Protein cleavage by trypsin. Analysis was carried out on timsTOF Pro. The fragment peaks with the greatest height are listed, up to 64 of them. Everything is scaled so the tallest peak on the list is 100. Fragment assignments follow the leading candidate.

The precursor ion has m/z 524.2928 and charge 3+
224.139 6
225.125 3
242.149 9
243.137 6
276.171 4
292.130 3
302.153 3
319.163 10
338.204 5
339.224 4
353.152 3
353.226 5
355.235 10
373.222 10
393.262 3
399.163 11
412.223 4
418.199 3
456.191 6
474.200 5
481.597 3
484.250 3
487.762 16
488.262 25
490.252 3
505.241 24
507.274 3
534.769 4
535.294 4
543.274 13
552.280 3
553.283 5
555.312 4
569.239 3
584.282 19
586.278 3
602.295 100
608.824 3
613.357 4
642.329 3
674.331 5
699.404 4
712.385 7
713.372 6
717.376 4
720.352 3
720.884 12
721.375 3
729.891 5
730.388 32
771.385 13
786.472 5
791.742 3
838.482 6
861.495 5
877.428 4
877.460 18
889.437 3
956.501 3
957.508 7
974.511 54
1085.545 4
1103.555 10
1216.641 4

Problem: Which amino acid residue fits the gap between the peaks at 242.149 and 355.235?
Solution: Taking the difference yields 113.086, in agreement with leucine or isoleucine (L/I), residue mass 113.084.

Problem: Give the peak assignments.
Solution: y3 +DGK (319.163), y4 +W (505.241), y5 +P (602.295), y6 +K (730.388), y7 +F (877.460), y8 +P (974.511), y8++ (487.762), y9 +E (1103.555), y9++ (552.280), y10 +L (1216.641), y10++ (608.824), b2 +LQ (242.149), b3 +L (355.235), y5-H2O (584.282), y6-H2O (712.385), y8-H2O (956.501), y9-H2O (1085.545), y9-H2O++ (543.274), y12-NH3++ (720.884), b2-H2O (224.139), b2-NH3 (225.125), b3-NH3 (338.204), internal LE (243.137), internal FK (276.171), internal PFK (373.222), internal PWDG (456.191), internal PFKPWD (771.385)

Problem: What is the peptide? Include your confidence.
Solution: LQLLEPFKPWDGK (0.99)

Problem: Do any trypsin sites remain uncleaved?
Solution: None.

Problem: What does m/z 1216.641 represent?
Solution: m/z 1216.641 is identified as y10, representing the last 10 residues (LEPFKPWDGK), charge 1+.

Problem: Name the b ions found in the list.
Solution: b2 and b3.

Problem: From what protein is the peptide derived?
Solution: Aconitate hydratase, mitochondrial (EDS130_LOCUS23661, A0A813Y225, Adineta ricciae), residues 578 to 590; the same sequence is also encoded elsewhere (other genes: 7).